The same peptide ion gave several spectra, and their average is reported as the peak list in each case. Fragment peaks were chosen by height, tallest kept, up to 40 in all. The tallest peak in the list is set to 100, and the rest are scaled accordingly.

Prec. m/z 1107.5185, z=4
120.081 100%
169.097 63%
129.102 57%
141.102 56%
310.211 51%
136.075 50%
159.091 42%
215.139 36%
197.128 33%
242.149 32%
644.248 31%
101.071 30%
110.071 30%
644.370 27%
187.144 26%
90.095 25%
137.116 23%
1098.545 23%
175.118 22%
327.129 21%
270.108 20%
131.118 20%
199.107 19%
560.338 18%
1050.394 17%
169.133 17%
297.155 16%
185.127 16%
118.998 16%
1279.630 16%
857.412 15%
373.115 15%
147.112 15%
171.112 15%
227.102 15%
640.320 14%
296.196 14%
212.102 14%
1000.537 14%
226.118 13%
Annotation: Imm-F = 120.081, b2 = 242.149, Imm-Q = 101.071, Imm-H = 110.071, y5 = 644.370, y18++ = 1098.545, y1 = 175.118, y8 = 1000.537
Rank 1: IQSGGC(cam)AIHC(cam)QDC(cam)SISQLCIPFTLNEHELDQLDNIIER
Posterior probability: 60%

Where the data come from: Organism of origin: Escherichia coli. Fragmented using HCD.